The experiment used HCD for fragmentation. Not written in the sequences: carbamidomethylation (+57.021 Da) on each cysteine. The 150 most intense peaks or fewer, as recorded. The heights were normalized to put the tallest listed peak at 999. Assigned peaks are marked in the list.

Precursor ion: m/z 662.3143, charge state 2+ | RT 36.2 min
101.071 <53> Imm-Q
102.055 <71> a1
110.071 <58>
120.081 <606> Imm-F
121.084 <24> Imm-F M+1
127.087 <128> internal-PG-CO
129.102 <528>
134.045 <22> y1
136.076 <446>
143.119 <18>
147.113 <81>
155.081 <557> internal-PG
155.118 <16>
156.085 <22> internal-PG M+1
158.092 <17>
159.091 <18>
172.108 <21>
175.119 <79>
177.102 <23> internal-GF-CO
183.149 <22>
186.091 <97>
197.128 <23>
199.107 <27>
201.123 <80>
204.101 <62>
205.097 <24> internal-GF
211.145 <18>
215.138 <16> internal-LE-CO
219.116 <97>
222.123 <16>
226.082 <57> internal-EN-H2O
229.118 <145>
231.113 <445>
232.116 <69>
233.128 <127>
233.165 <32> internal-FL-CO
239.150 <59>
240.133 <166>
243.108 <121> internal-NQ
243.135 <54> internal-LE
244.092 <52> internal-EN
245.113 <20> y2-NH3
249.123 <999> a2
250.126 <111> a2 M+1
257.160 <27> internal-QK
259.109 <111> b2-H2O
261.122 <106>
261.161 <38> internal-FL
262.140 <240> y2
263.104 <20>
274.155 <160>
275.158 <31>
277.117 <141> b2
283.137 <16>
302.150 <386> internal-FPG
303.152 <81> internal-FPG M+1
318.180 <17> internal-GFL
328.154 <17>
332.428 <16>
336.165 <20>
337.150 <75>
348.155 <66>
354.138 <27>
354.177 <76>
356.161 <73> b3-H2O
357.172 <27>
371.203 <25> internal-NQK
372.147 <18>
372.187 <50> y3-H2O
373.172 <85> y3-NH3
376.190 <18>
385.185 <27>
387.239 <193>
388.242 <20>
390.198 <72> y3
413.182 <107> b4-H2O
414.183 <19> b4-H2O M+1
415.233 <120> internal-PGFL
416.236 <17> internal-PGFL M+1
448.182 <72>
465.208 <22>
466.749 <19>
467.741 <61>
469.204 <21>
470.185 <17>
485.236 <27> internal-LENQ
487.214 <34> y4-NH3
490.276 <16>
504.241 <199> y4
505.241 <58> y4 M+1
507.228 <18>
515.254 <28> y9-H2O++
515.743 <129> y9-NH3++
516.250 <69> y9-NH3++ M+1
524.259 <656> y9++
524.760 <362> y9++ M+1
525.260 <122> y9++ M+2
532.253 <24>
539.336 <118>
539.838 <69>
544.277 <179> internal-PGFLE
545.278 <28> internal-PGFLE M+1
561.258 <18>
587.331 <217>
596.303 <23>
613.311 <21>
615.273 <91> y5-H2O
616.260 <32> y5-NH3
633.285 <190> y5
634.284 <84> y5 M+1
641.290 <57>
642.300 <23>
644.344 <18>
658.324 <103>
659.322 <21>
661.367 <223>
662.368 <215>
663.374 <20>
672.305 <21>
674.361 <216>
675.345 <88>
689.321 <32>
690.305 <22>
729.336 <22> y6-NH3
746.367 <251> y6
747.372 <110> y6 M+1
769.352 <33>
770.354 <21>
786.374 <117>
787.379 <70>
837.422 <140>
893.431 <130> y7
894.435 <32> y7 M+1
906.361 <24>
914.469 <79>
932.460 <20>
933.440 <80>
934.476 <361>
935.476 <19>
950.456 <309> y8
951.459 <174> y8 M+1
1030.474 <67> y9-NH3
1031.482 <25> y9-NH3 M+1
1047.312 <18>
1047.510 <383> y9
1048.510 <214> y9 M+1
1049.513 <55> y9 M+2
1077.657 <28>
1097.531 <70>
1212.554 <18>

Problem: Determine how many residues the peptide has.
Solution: 11 residues.

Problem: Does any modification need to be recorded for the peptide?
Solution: No, none.

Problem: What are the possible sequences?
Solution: {"EFPGFLENQKD": "99%"}

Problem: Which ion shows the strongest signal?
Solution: Assignment for m/z 249.123: a2, i.e. the first 2 residues (EF), charge 1+, minus CO.

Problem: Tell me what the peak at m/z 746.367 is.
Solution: At m/z 746.367: y6, corresponding to the last 6 residues (LENQKD), charge 1+.

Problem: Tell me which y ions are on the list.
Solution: y1, y2, y3, y4, y5, y6, y7, y8 and y9.

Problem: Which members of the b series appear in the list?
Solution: b2.